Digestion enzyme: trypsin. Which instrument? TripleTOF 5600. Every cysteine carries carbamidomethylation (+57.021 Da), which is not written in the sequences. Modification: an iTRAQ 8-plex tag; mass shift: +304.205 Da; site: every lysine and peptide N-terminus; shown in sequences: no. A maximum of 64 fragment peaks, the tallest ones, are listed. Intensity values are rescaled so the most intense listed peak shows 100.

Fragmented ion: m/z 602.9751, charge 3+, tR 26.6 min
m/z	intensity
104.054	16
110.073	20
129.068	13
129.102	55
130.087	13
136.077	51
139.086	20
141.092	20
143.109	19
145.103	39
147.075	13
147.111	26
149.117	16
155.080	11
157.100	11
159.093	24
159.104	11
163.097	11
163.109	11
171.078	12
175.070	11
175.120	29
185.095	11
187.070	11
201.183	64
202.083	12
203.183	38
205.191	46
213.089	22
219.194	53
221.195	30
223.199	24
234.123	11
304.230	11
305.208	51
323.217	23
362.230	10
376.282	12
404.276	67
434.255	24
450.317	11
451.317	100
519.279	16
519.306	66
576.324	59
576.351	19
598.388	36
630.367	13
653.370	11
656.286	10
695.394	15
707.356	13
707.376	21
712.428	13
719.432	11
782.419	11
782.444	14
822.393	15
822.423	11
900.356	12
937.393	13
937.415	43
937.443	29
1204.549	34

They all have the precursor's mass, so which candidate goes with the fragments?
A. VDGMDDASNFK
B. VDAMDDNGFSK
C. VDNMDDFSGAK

Best fit: A
Matched b and y fragment ions: 9 for A, 3 for B and 3 for C.

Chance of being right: 99%
Peak identities: immonium M (104.054); a1 (376.282); b1 (404.276); y1 (451.317); b2 (519.306); b3 (576.324); y2 (598.388); y3-NH3 (695.394); b4 (707.376); y3 (712.428); y4-NH3 (782.444); b5 (822.393); b6 (937.415)